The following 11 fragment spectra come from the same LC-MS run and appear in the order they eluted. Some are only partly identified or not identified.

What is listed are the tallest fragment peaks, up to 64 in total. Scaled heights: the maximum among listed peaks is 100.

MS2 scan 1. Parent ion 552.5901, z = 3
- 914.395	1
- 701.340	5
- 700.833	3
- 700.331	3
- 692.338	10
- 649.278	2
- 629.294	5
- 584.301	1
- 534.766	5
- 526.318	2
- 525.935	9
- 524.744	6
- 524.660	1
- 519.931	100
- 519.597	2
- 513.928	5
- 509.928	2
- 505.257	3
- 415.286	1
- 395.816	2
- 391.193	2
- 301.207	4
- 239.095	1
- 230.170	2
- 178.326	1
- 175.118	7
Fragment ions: y1 (175.118) | tag ion (230.170) | b1 (301.207) | y3 (391.193) | p-H3PO4+++ (519.931) | b3 (526.318) | b9-H3PO4++ (584.301) | y11-H3PO4++ (629.294) | y5 (649.278) | b11-H3PO4++ (692.338)
ID: [TMT6plex]-APQTGS[Phospho]REETDR, 55%; else [TMT6plex]-APQT[Phospho]GSREETDR, 35%
Organism: Mus musculus

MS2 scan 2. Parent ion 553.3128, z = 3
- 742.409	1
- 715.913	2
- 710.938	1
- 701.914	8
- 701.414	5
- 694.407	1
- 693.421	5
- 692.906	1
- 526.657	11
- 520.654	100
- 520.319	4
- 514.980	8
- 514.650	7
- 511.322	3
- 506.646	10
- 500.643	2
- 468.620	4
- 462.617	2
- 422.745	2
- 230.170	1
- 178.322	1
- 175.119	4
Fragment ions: y1 (175.119) | tag ion (230.170) | y5-H3PO4++ (422.745) | p-H3PO4+++ (520.654) | b6-H3PO4++ (693.421) | b6++ (742.409)
ID: [TMT6plex]-K[TMT6plex]ES[Phospho]QK[TMT6plex]DR, 90%
Formula: C59[13C]12H124N16[15N]3O23P
Theoretical neutral mass: 1656.9169 Da
Precursor error: -0.2 ppm
Organism: Mus musculus

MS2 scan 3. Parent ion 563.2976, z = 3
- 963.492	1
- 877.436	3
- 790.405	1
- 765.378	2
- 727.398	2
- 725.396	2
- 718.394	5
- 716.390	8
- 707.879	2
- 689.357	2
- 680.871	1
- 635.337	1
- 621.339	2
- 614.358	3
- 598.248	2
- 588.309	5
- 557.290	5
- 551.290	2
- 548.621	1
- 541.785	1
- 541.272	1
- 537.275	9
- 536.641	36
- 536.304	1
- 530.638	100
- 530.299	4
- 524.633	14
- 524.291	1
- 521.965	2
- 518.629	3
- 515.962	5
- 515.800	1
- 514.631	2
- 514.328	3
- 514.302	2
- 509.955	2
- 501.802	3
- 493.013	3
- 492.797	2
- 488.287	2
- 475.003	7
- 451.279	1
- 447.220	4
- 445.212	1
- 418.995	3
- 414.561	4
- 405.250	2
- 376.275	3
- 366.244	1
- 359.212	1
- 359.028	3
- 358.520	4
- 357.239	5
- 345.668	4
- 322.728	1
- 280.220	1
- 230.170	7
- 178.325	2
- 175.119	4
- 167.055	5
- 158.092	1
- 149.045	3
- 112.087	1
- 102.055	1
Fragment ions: imm. R-NH3 (112.087) | y1-NH3 (158.092) | y1 (175.119) | tag ion (230.170) | b2++ (322.728) | b3-H3PO4++ (357.239) | b5-H3PO4++ (451.279) | b6-H3PO4++ (501.802) | p-H3PO4+++ (530.638) | b6-H2O++ (541.785) | p-H2O+++ (557.290) | y5 (588.309) | b8-H3PO4++ (614.358) | y6 (689.357) | y7 (790.405) | y8 (877.436)
ID: [TMT6plex]-K[TMT6plex]GS[Phospho]STTPQTSR, 95%
Formula: C61[13C]8H121N18[15N]2O26P
Theoretical neutral mass: 1686.8708 Da
Precursor error: +0.1 ppm

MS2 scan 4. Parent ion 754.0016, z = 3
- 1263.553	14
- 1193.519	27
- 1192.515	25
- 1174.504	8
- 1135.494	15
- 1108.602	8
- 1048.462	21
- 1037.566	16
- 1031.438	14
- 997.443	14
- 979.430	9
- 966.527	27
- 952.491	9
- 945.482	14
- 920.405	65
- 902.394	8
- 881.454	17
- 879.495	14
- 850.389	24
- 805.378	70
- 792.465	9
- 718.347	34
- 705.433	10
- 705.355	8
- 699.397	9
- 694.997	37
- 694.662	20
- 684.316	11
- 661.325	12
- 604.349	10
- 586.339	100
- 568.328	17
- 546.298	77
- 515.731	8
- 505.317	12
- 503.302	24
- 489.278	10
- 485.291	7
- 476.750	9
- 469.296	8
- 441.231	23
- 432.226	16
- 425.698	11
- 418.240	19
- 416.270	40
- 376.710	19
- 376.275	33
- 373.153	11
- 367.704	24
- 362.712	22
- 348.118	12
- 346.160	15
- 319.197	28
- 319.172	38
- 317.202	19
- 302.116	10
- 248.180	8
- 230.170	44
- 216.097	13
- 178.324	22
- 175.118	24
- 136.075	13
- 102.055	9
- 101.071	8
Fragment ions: imm. Q (101.071) | imm. E (102.055) | y1 (175.118) | int(SQ) (216.097) | tag ion (230.170) | b1 (317.202) | y3 (319.172) | b2 (416.270) | y4 (418.240) | b3-H2O (485.291) | y5 (489.278) | b3 (503.302) | y11-H2O++ (515.731) | y6 (546.298) | b4-H3PO4 (586.339) | y7 (661.325) | b4 (684.316) | y8 (718.347) | y9 (805.378) | b6-H2O (850.389) | y10-H2O (902.394) | y10 (920.405) | b7-H2O (979.430) | b7 (997.443) | y11-NH3 (1031.438) | y11 (1048.462) | y12 (1135.494) | y13-H2O (1174.504) | y13 (1192.515) | y13 isotope (1193.519) | y14 (1263.553)
ID: [TMT6plex]-SVST[Phospho]PSEAGSQDSGDGAVGSR, 95%
Formula: C83[13C]4H144N26[15N]O41P
Theoretical neutral mass: 2258.9855 Da
Precursor error: -1.1 ppm
Organism: Mus musculus

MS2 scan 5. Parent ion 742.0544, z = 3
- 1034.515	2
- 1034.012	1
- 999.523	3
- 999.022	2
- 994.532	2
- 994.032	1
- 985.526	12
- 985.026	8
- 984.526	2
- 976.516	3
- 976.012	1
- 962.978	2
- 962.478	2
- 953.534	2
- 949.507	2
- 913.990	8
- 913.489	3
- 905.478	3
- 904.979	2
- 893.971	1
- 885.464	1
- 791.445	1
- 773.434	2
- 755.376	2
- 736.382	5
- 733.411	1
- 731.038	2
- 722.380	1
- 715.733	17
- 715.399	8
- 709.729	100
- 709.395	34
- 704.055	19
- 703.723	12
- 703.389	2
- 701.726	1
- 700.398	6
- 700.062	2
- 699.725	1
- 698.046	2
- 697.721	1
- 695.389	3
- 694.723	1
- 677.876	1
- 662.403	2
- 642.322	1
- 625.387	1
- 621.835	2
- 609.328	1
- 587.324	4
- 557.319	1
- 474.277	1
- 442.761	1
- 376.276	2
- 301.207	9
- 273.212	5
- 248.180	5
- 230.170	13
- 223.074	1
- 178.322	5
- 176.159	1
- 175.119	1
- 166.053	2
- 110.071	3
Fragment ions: tag ion (230.170) | a1 (273.212) | b1 (301.207) | y1 (376.276) | b7++ (442.761) | y7++ (474.277) | y9++ (587.324) | y10-H3PO4++ (621.835) | y5 (662.403) | p-H3PO4+++ (709.395) | p-NH3+++ (736.382) | y6-H2O (773.434) | y6 (791.445) | y16-H3PO4++ (913.489) | b8-H3PO4 (953.534) | y16++ (962.478) | y16++ isotope (962.978)
ID: [TMT6plex]-APVSGSRS[Phospho]PEREASGAK[TMT6plex], 90%
Formula: C84[13C]8H157N26[15N]2O33P
Theoretical neutral mass: 2223.1415 Da
Precursor error: -0.0 ppm
Organism: Mus musculus

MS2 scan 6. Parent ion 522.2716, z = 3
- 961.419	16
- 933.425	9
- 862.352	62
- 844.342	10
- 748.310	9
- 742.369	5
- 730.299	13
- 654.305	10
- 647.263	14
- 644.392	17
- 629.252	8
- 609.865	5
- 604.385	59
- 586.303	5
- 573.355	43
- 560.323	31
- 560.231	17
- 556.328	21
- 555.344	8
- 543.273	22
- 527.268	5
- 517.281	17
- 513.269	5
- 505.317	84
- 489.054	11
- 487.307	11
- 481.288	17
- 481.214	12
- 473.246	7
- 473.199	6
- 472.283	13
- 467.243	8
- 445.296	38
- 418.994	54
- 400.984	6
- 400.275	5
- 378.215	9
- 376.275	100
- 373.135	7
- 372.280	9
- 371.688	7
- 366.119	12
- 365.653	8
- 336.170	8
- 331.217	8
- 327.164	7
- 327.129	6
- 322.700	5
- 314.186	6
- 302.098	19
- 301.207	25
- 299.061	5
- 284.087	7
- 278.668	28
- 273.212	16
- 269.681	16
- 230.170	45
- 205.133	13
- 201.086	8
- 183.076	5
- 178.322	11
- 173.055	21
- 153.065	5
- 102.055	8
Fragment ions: imm. E (102.055) | tag ion (230.170) | y1 (376.275) | b1 (473.199) | y2-H2O (487.307) | y2 (505.317) | b2 (560.231) | y3 (604.385) | b3-H2O (629.252) | b3 (647.263) | b4-H2O (730.299) | b4 (748.310) | b5-H2O (844.342) | b5 (862.352) | a6 (933.425) | b6 (961.419)
ID: [TMT6plex]-Y[Phospho]SSTNVVEK[TMT6plex], 99%
Formula: C60[13C]8H112N13[15N]2O24P
Theoretical neutral mass: 1563.7951 Da
Precursor error: -1.4 ppm
Organism: Mus musculus

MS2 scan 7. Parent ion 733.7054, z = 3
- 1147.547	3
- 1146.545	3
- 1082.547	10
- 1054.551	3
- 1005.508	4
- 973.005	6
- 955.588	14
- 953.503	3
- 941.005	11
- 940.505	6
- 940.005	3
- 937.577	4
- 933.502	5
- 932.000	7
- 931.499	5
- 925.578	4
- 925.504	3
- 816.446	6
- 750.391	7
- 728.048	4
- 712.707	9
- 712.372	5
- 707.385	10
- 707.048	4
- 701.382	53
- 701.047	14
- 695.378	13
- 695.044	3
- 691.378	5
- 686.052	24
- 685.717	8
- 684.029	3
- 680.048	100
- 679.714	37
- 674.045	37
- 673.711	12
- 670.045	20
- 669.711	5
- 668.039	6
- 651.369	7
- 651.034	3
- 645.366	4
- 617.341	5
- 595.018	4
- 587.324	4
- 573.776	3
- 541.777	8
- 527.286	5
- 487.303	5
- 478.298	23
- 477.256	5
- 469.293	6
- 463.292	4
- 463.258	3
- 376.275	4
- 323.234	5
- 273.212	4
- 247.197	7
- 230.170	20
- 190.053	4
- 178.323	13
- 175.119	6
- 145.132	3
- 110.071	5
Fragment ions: imm. H (110.071) | y1 (175.119) | b1 (190.053) | tag ion (230.170) | y3++ (323.234) | y7-H3PO4++ (478.298) | y7++ (527.286) | b7++ (573.776) | p-H3PO4+++ (701.047) | p-CH4SO+++ (712.372) | p-CH4SO+++ isotope (712.707) | b5-CH4SO (816.446) | y12-H2O++ (932.000) | y12++ (941.005) | b6-CH4SO (953.503) | y7-H3PO4 (955.588) | b7-CH4SO (1082.547) | b7 (1146.545) | b7 isotope (1147.547)
ID: [Acetyl]-M[Oxidation]EFGK[TMT6plex]HEPGSS[Phospho]LK[TMT6plex]R, 50%; else [Acetyl]-M[Oxidation]EFGK[TMT6plex]HEPGS[Phospho]SLK[TMT6plex]R, 40%

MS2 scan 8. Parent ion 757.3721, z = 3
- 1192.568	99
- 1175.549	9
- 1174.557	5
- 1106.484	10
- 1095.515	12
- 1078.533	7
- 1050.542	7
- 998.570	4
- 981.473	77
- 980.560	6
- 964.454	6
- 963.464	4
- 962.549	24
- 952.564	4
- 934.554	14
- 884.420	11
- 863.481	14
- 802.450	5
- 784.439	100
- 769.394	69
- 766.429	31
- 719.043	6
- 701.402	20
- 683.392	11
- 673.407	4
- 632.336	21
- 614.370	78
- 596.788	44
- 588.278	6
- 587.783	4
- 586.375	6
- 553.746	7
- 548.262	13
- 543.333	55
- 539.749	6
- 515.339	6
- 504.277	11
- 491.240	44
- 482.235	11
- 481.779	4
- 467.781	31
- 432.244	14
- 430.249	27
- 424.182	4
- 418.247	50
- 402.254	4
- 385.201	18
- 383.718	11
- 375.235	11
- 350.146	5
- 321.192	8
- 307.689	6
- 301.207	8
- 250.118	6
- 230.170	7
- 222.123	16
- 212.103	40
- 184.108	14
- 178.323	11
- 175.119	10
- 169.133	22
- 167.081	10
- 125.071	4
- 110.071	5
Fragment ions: imm. H (110.071) | y1 (175.119) | int(PN-CO) (184.108) | int(PN) (212.103) | tag ion (230.170) | b1 (301.207) | int(PDH) (350.146) | y3 (375.235) | y6++ (385.201) | a2 (402.254) | int(PNPD) (424.182) | b2 (430.249) | y8-H2O++ (482.235) | y8++ (491.240) | y4 (504.277) | a3 (515.339) | y9-NH3++ (539.749) | b3 (543.333) | y9++ (548.262) | a4 (586.375) | y10-H2O++ (587.783) | y10-NH3++ (588.278) | y10++ (596.788) | b4 (614.370) | y5 (632.336) | a5 (673.407) | b5-H2O (683.392) | b5 (701.402) | y6 (769.394) | b6-H3PO4 (784.439) | y7 (884.420) | y8-H2O (963.464) | y8-NH3 (964.454) | b8-H3PO4 (980.560) | y8 (981.473) | a8 (1050.542) | b8 (1078.533) | y9 (1095.515) | y10-H2O (1174.557) | y10-NH3 (1175.549) | y10 (1192.568)
ID: [TMT6plex]-AELAST[Phospho]PVPNPDHQESLR, 98%
Formula: C91[13C]4H154N26[15N]O35P
Theoretical neutral mass: 2269.0943 Da
Precursor error: +0.1 ppm
Organism: Mus musculus

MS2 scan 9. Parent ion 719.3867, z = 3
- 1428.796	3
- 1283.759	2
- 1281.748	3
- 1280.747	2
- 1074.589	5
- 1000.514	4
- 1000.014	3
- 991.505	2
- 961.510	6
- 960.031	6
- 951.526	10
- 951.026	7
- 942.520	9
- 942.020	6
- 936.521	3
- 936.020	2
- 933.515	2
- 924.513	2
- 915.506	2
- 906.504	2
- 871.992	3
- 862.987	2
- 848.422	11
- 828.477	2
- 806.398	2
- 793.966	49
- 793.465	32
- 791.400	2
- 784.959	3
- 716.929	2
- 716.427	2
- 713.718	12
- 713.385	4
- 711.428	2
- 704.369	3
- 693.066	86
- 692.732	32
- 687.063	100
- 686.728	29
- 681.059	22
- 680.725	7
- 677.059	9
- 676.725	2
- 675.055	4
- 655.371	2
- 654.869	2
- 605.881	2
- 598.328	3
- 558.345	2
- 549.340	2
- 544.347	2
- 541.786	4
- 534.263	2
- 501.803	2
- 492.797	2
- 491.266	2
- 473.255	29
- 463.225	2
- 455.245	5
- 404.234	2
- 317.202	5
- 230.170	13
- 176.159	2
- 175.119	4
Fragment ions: y1 (175.119) | tag ion (230.170) | b1 (317.202) | b2 (404.234) | y5 (463.225) | b3-H3PO4 (473.255) | b6-H3PO4++ (492.797) | y6 (534.263) | b6++ (541.786) | b7-H3PO4++ (549.340) | b7++ (598.328) | b8-H3PO4++ (605.881) | b8++ (654.869) | b8++ isotope (655.371) | p-H3PO4+++ (686.728) | y8 (704.369) | p-H2O+++ (713.385) | p-NH3+++ (713.718) | y13++ (716.427) | y13++ isotope (716.929) | y9 (791.400) | y15++ (793.465) | y15++ isotope (793.966) | y10 (848.422) | y11 (961.510) | y12 (1074.589)
ID: [TMT6plex]-SSS[Phospho]PGK[TMT6plex]LLGSGLAGGSSR, 99%
Formula: C82[13C]8H157N24[15N]2O32P
Theoretical neutral mass: 2155.1404 Da
Precursor error: -1.0 ppm
Organism: Mus musculus

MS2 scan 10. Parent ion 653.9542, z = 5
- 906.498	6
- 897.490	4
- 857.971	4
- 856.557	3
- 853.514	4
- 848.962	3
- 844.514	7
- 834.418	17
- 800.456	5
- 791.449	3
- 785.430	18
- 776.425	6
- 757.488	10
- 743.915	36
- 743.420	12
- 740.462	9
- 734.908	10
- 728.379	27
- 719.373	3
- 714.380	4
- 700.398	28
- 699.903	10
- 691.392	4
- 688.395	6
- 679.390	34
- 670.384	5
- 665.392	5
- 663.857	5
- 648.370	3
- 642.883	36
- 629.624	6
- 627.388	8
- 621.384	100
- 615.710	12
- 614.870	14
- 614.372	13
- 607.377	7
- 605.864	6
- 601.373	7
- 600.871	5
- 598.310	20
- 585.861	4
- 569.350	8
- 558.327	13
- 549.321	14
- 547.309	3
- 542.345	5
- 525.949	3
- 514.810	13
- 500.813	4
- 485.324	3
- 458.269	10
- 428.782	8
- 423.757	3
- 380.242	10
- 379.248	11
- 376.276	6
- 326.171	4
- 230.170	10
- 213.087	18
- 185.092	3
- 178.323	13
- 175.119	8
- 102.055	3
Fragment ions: imm. E (102.055) | int(PD-CO) (185.092) | int(PD) (213.087) | tag ion (230.170) | int(PDL) (326.171) | y1 (376.276) | y4++ (379.248) | b3++ (380.242) | b4++ (423.757) | y5++ (428.782) | b5-H3PO4++ (458.269) | y6++ (485.324) | b6-H3PO4++ (514.810) | y7++ (542.345) | b7-H3PO4++ (558.327) | y8++ (585.861) | b7-H2O++ (598.310) | y9-NH3++ (605.864) | y9++ (614.372) | b8-H3PO4++ (614.870) | y10++ (642.883) | b8++ (663.857) | b9-H3PO4++ (679.390) | y11-NH3++ (691.392) | y11++ (699.903) | b9-H2O++ (719.373) | b9++ (728.379) | y12-NH3++ (734.908) | y4-NH3 (740.462) | y12++ (743.420) | y4 (757.488) | b11-H3PO4++ (785.430) | y13-NH3++ (791.449) | b11++ (834.418) | y14-NH3++ (848.962) | y5 (856.557) | y15-NH3++ (897.490)
ID: [TMT6plex]-GK[TMT6plex]DSS[Phospho]ISLEPDLSNGGSNIVPQRK[TMT6plex], 75%; else [TMT6plex]-GK[TMT6plex]DS[Phospho]SISLEPDLSNGGSNIVPQRK[TMT6plex], 20%
Organism: Mus musculus

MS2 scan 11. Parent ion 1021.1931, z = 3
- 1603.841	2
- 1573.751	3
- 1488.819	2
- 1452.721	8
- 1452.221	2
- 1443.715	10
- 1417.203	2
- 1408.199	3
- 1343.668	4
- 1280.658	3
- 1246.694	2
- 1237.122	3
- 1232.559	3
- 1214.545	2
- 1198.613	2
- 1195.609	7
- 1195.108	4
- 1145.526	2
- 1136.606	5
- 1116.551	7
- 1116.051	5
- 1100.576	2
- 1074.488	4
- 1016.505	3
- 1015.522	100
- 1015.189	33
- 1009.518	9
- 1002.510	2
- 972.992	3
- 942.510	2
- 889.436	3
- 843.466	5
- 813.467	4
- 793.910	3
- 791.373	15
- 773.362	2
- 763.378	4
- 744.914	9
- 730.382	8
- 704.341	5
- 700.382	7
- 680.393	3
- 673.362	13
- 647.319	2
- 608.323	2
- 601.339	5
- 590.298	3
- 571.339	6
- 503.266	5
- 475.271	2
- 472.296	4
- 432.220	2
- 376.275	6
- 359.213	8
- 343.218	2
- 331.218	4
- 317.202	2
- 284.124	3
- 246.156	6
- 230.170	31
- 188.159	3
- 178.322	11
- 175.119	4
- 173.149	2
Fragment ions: y1 (175.119) | tag ion (230.170) | y2 (246.156) | int(PGE) (284.124) | b1 (317.202) | y4 (432.220) | a3 (475.271) | b3 (503.266) | b4 (590.298) | b5 (647.319) | y6 (673.362) | y10++ (680.393) | b6 (704.341) | y11++ (744.914) | a7 (763.378) | b7-H2O (773.362) | b7 (791.373) | y12-NH3++ (793.910) | y8 (889.436) | p-H2O+++ (1015.189) | p-NH3+++ (1015.522) | b10 (1074.488) | b11 (1145.526) | b20++ (1195.108) | b20++ isotope (1195.609) | b12-H2O (1214.545) | b12 (1232.559) | y9 (1246.694) | y11 (1488.819) | b15 (1573.751) | y12 (1603.841)
ID: [TMT6plex]-SGESGGSPGEASILDELK[TMT6plex]TDLQGEAR, 99%
Formula: C122[13C]8H215N33[15N]2O49
Theoretical neutral mass: 3060.5617 Da
Precursor error: -1.4 ppm
Organism: Mus musculus

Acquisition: The sample material stems from Mus musculus. Experimental condition: strain: C57BL/6J; material: quadriceps muscle; extract: TiO2 phosphopeptide enrichment (acetyl-lysine flow-through); sex: female; mixed groups: young, aged, aged + Corylin, pooled reference. Proteins were cut into peptides with trypsin. MS/MS acquired on Orbitrap Fusion Lumos.